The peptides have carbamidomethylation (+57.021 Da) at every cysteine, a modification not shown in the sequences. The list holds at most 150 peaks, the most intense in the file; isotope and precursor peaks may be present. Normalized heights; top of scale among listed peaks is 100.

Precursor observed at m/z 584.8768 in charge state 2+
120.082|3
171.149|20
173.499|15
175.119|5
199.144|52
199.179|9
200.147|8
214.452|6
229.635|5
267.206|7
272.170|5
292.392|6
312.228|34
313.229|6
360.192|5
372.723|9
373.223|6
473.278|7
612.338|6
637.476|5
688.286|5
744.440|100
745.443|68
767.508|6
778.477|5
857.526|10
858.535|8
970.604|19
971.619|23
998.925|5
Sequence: VVLIPYVLPR [high, 99%]
Precursor error: +0.9 ppm | Share of listed intensity explained: 77% | Bond coverage: 5 of 9 | Protein's organism: Mus musculus | Measured neutral mass: 1167.739 Da | Order not fixed by the main ion series: P5-L8
Fragment assignments: 744.440 [y6]; 745.443 [y6 isotope]; 199.144 [b2]; 312.228 [b3]; 171.149 [a2]; 970.604 [y8]; 857.526 [y7]; 372.723 [y6++]; 200.147 [b2 isotope]; 858.535 [y7 isotope]; 473.278 [int IPYV]; 373.223 [y6++ isotope]; 313.229 [b3 isotope]; 272.170 [y2]; 175.119 [y1]; 360.192 [int PYV]

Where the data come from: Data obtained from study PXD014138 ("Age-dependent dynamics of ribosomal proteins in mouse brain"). Taxonomy: Mus musculus. Recorded for this sample: strain: CD-1 IGS. The proteins underwent trypsin digestion. The instrument was Orbitrap Fusion.